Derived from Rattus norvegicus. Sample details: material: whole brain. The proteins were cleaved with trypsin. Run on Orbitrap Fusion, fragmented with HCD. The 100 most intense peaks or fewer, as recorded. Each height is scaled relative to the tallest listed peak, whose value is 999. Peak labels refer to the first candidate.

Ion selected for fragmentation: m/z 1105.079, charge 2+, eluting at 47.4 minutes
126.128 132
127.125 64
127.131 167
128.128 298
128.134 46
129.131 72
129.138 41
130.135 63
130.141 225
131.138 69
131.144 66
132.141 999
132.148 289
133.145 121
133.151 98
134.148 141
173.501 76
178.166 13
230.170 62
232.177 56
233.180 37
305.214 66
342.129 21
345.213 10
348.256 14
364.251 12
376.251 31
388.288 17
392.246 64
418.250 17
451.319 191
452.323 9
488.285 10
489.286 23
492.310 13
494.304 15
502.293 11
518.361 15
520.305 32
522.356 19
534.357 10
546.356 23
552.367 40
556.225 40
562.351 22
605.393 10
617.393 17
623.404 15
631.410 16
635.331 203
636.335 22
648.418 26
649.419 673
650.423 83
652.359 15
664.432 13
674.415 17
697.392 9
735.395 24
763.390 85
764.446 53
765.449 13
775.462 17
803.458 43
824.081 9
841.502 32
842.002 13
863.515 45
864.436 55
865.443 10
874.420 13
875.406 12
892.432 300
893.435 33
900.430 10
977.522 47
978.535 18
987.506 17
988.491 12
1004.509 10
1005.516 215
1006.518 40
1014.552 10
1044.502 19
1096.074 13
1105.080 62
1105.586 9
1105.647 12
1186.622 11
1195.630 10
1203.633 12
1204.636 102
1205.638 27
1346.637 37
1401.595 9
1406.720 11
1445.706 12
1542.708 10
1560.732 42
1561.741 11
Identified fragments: 451.319 = y(1) +K(+304.21); 552.367 = y(2) +T; 649.419 = y(3) +P; 764.446 = y(4) +D; 863.515 = y(5) +V; 1204.636 = y(8) +PED; 392.246 = b(1) +(+304.21)-S; 520.305 = b(2) +Q; 635.331 = b(3) +D; 763.390 = b(4) +Q; 892.432 = b(5) +E; 1005.516 = b(6) +L; 1346.637 = b(9) +PED; 1445.706 = b(10) +V; 1560.732 = b(11) +D; 534.357 = y(2)-H2O; 631.410 = y(3)-H2O; 1186.622 = y(8)-H2O; 502.293 = b(2)-H2O; 874.420 = b(5)-H2O; 875.406 = b(5)-NH3; 987.506 = b(6)-H2O; 988.491 = b(6)-NH3; 364.251 = a(1); 492.310 = a(2); 735.395 = a(4); 864.436 = a(5); 977.522 = a(6); 1096.074 = p-H2O²⁺; 1105.080 = p²⁺; 342.129 = internal-PED; 556.225 = internal-PEDVD; 305.214 = cleaved tag; 126.128 = tag reporter; 127.125 = tag reporter; 127.131 = tag reporter; 128.128 = tag reporter; 128.134 = tag reporter; 129.131 = tag reporter; 129.138 = tag reporter; 130.135 = tag reporter; 130.141 = tag reporter; 131.138 = tag reporter; 131.144 = tag reporter; 132.141 = tag reporter; 132.148 = tag reporter; 133.145 = tag reporter; 133.151 = tag reporter; 134.148 = tag reporter; 452.323 = y(1)+i; 636.335 = b(3)+i; 650.423 = y(3)+i; 765.449 = y(4)+i; 865.443 = a(5)+i; 893.435 = b(5)+i; 1006.518 = b(6)+i; 1105.586 = p²⁺+i; 1205.638 = y(8)+i; 1561.741 = b(11)+i
Call: (+304.21)-SQDQELPEDVDPTK(+304.21) [99%]
Modifications: a TMTpro tag on the N-terminus and a TMTpro tag on K14; Monoisotopic mass: 2208.1407 Da; Protein: Advillin (Avil, Q9WU06); Residues: 767-780